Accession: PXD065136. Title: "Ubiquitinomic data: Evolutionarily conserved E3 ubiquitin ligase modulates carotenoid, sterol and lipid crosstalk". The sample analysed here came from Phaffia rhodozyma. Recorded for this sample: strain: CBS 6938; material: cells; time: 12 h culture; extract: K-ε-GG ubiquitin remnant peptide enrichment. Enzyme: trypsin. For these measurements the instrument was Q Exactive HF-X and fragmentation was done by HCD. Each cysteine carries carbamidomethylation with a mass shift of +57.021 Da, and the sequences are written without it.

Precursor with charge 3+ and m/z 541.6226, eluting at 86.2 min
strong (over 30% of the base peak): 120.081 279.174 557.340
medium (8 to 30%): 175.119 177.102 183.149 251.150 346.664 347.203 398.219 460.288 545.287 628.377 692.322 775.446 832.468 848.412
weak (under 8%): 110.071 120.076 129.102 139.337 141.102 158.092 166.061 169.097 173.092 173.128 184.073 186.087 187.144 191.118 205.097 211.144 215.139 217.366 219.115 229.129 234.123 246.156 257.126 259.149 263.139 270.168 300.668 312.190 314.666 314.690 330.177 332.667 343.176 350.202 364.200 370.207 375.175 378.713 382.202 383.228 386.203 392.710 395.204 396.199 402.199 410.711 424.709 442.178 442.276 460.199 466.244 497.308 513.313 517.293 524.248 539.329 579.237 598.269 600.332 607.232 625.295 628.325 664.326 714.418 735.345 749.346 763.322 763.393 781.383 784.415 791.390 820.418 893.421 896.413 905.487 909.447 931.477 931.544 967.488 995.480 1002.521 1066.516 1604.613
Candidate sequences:
- LHFFM(+15.99)VGFAPLTAR (99%)
Precursor mass error: +1.3 ppm; Protein match: Tubulin beta chain (A0A0F7SSR5); Position in protein: 283-296
Ions assigned: {"175.119": "y_1", "246.156": "y_2", "347.203": "y_3", "460.288": "y_4", "557.340": "y_5", "279.174": "y_5++", "628.377": "y_6", "314.690": "y_6++", "775.446": "y_7", "832.468": "y_8", "931.544": "y_9", "251.150": "b_2", "398.219": "b_3", "545.287": "b_4", "692.322": "b_5", "346.664": "b_5++", "791.390": "b_6", "396.199": "b_6++", "848.412": "b_7", "424.709": "b_7++", "995.480": "b_8", "1066.516": "b_9", "158.092": "y_1-NH3", "229.129": "y_2-NH3", "330.177": "y_3-NH3", "442.276": "y_4-H2O", "539.329": "y_5-H2O", "270.168": "y_5-H2O++", "628.325": "b_5-CH4SO", "784.415": "b_7-CH4SO", "931.477": "b_8-CH4SO", "1002.521": "b_9-CH4SO", "517.293": "a_4", "664.326": "a_5", "763.393": "a_6", "820.418": "a_7", "967.488": "a_8", "141.102": "internal AP-CO", "169.097": "internal AP", "173.092": "internal TA", "177.102": "internal GF-CO", "183.149": "internal PL-CO", "187.144": "internal LT-CO", "191.118": "internal FA-CO", "205.097": "internal GF", "211.144": "internal PL", "215.139": "internal LT", "219.115": "internal FA", "312.190": "internal PLT", "383.228": "internal APLT", "442.178": "internal FFM(+15.99)", "579.237": "internal HFFM(+15.99)", "110.071": "H immonium", "120.081": "F immonium"}